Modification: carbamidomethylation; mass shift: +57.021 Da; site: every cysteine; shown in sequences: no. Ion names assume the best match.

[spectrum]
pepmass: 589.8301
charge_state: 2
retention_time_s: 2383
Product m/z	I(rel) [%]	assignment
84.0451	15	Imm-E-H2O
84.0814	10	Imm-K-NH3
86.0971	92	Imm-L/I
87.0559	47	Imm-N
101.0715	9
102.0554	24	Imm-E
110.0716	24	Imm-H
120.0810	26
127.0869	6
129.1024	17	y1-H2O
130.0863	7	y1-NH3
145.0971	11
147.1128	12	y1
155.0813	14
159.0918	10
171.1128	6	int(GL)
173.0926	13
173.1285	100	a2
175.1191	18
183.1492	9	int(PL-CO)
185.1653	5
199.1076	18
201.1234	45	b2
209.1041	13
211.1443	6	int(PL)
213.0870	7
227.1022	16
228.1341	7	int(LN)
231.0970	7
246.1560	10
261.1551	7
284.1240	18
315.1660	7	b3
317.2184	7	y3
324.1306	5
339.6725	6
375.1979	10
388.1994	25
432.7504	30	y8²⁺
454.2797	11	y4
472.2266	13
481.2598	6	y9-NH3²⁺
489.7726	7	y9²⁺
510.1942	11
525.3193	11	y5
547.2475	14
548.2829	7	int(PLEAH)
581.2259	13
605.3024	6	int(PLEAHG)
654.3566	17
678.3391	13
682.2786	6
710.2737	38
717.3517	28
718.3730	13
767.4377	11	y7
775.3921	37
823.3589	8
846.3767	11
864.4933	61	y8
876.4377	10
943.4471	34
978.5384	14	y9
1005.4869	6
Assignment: SLNPLEAHGLK, confident
Calculated monoisotopic mass: 1177.6455 Da
Mass error: +0.1 ppm
Bond coverage: 7 of 10
Source protein: Iron-sulfur cluster carrier protein (MXAN_3803, Q1D5T8)
Protein positions: 161-171
Order taken from the database: S1-L2, L5-E6, G9-L10
Likely interfering peptide: HADADAEIPEGLGDEAR, charge 3, m/z 589.27; its peaks: y1 175.1191, b2 209.1041, y2 246.1560, b3 324.1306, y3 375.1979, b5 510.1942, y5 547.2475, b7 710.2737, y7 717.3517, b8 823.3589, y9 943.4471

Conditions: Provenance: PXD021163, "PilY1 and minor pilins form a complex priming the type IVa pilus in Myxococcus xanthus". The sample is from Myxococcus xanthus DK 1622. Sample details: strain: DK1622 derivative. Proteins were cut into peptides with trypsin. The instrument was Q Exactive.